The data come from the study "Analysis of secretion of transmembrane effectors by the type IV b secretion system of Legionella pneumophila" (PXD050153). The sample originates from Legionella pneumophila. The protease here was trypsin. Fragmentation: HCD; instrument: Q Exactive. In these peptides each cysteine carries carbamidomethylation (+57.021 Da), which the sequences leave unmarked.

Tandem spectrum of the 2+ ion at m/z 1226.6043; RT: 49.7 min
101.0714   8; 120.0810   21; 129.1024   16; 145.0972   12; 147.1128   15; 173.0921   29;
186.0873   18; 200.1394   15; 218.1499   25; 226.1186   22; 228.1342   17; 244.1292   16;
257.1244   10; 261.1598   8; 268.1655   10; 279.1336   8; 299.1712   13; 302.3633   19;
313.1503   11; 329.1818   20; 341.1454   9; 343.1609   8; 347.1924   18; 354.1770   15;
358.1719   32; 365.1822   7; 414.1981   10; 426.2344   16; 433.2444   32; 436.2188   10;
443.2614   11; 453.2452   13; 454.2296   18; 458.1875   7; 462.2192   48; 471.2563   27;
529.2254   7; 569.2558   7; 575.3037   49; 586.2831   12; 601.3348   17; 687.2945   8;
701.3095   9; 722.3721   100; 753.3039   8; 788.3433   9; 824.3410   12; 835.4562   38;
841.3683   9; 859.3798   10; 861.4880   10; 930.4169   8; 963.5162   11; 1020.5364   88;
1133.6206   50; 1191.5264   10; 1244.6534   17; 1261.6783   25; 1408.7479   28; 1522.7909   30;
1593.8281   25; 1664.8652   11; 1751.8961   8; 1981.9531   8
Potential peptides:
1. TAANLDDSAANFQLGQIFLDEAK, probability 0.99
PTMs: none
Chemical formula: C107H166N28O38
Precursor error: +0.9 ppm
Explained intensity: 84%
Backbone bonds with an ion: 21 of 22
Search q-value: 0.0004
Precursor neutral mass: 2451.194 Da
Ions assigned: {"101.0714": "Q immonium", "120.0810": "F immonium", "129.1024": "y1-H2O+", "145.0972": "a2+", "147.1128": "y1+", "173.0921": "b2+", "186.0873": "int AN", "200.1394": "y2-H2O+", "218.1499": "y2+", "226.1186": "b3-H2O+", "228.1342": "int NL", "244.1292": "b3+", "257.1244": "int AAN", "261.1598": "int IF", "299.1712": "int ANL", "329.1818": "y3-H2O+", "341.1454": "b4-NH3+", "343.1609": "int NLD", "347.1924": "y3+", "358.1719": "b4+", "414.1981": "int ANLD", "443.2614": "a5+", "453.2452": "b5-H2O+", "454.2296": "b5-NH3+", "458.1875": "int NLDD", "462.2192": "y4+", "471.2563": "b5+", "569.2558": "b6-NH3+", "575.3037": "y5+", "586.2831": "b6+", "701.3095": "b7+", "722.3721": "y6+", "788.3433": "b8+", "835.4562": "y7+", "841.3683": "b9-H2O+", "859.3798": "b9+", "930.4169": "b10+", "963.5162": "y8+", "1020.5364": "y9+", "1133.6206": "y10+", "1191.5264": "b12+", "1244.6534": "y11-NH3+", "1261.6783": "y11+", "1408.7479": "y12+", "1522.7909": "y13+", "1593.8281": "y14+", "1664.8652": "y15+", "1751.8961": "y16+", "1981.9531": "y18+"}